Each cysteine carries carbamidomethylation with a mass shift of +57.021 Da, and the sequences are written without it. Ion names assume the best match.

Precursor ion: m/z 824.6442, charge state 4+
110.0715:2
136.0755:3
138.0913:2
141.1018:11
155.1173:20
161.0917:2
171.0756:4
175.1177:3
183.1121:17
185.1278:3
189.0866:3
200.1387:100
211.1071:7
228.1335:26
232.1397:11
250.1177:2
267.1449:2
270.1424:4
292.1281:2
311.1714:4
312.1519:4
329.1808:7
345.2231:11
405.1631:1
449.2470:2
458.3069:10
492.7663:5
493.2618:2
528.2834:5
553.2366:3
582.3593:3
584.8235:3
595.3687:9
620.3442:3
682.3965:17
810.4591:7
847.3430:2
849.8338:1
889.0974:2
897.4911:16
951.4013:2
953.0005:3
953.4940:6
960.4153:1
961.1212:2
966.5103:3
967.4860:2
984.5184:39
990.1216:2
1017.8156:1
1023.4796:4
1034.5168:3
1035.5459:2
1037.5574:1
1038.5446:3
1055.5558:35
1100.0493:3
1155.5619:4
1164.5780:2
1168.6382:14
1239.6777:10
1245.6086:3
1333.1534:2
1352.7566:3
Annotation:
| m/z | ion |
|---|---|
| 175.1177 | y1 |
| 232.1397 | y2 |
| 345.2231 | y3 |
| 458.3069 | y4 |
| 595.3687 | y5 |
| 682.3965 | y6 |
| 810.4591 | y7 |
| 897.4911 | y8 |
| 449.2470 | y8++ |
| 984.5184 | y9 |
| 492.7663 | y9++ |
| 1055.5558 | y10 |
| 528.2834 | y10++ |
| 1168.6382 | y11 |
| 584.8235 | y11++ |
| 1239.6777 | y12 |
| 620.3442 | y12++ |
| 1352.7566 | y13 |
| 953.0005 | y18++ |
| 1100.0493 | y20++ |
| 1245.6086 | y22++ |
| 1023.4796 | y28+++ |
| 228.1335 | b2 |
| 329.1808 | b3 |
| 966.5103 | y9-H2O |
| 967.4860 | y9-NH3 |
| 1155.5619 | y21-NH3++ |
| 211.1071 | b2-NH3 |
| 311.1714 | b3-H2O |
| 312.1519 | b3-NH3 |
| 951.4013 | b9-H2O |
| 200.1387 | a2 |
| 161.0917 | TS-CO internal |
| 171.0756 | TS-H2O internal |
| 185.1278 | AL internal |
| 189.0866 | TS internal |
| 292.1281 | YQ internal |
| 405.1631 | TSTD internal |
| 110.0715 | imm. H |
| 136.0755 | imm. Y |
| 953.4940 | y18++ 13C |
Candidate peptides:
1. NITSTDSSYQMYHQSEALALASSQSHLLGR, probability 99%
Error: -3.0 ppm; Bond coverage: 18 of 29; Taxon: Homo sapiens; Observed mass: 3294.548 Da

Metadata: organism=Homo sapiens. Peptides were generated by digestion with trypsin. Fragmentation method: HCD.